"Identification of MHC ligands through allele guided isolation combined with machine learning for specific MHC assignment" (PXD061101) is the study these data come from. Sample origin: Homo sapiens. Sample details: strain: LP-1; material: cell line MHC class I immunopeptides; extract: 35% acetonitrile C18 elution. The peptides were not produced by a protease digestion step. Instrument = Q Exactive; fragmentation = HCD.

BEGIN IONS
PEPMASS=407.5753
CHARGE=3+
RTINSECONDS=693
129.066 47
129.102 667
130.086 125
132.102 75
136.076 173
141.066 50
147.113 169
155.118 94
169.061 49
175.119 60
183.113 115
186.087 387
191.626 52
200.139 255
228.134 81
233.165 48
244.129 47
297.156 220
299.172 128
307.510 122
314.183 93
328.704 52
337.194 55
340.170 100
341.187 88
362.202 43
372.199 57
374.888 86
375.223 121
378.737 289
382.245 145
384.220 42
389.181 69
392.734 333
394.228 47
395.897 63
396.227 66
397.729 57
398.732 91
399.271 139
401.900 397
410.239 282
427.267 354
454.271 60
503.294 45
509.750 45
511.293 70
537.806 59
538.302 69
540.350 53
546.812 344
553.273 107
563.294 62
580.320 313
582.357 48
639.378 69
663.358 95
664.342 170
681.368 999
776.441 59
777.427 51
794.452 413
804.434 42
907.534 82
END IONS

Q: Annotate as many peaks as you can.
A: y5 at 681.368, y1-H2O at 129.102, y6 at 794.452, prec-NH3+++ at 401.900, internal-AN at 186.087, b4 at 427.267, y9++ at 546.812, y4 at 580.320, b4-NH3 at 410.239, b2 at 200.139, b3-NH3 at 297.156, imm. Y at 136.076, y5-NH3 at 664.342, y1 at 147.113, a4 at 399.271, internal-ANI at 299.172, y1-NH3 at 130.086, b2-NH3 at 183.113, y5-H2O at 663.358, b3 at 314.183, y5++ at 341.187, y7 at 907.534, internal-NI at 228.134, y8++ at 511.293, y9-NH3++ at 538.302, y4-NH3 at 563.294, y7++ at 454.271, y6-H2O at 776.441, b9++ at 537.806, y6++ at 397.729, internal-TNR at 372.199, b5 at 540.350, y6-NH3 at 777.427

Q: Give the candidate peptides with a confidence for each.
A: {"KANILTNRYK": "99%"}

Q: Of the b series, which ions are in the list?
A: b2, b3, b4, b5 and b9.

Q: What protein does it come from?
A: Mid1-interacting protein 1 (MID1IP1, Q9NPA3), residues 164 to 173.